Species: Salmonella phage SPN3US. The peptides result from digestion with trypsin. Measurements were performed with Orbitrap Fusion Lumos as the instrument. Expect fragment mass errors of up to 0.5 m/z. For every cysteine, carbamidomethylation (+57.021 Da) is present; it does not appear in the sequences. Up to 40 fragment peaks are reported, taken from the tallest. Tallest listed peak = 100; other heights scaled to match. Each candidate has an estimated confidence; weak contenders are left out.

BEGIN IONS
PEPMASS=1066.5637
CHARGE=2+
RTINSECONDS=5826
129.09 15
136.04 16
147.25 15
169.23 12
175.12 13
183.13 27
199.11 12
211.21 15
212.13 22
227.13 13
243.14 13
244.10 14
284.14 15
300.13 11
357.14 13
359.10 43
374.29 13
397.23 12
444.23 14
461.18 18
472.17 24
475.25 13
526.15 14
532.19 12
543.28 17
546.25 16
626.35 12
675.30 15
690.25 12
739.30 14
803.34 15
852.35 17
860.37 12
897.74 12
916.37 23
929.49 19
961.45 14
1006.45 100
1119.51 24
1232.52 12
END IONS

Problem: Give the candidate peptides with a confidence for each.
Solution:
1) PIPNM[+15.9949]LAM[+15.9949]LLPSFEATNLK 0.99

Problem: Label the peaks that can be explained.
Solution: y1-H2O at 129.09, a2 at 183.13, b2 at 211.21, y2-NH3 at 243.14, y3-NH3 at 357.14, y3 at 374.29, y4 at 475.25, y5 at 546.25, y6 at 675.30, y12++ at 690.25, y17++ at 961.45, y9 at 1006.45, y10 at 1119.51, y11 at 1232.52

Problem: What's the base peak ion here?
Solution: The ion y9 gives the peak at m/z 1006.45; it corresponds to the last 9 residues (PSFEATNLK), charge 1+.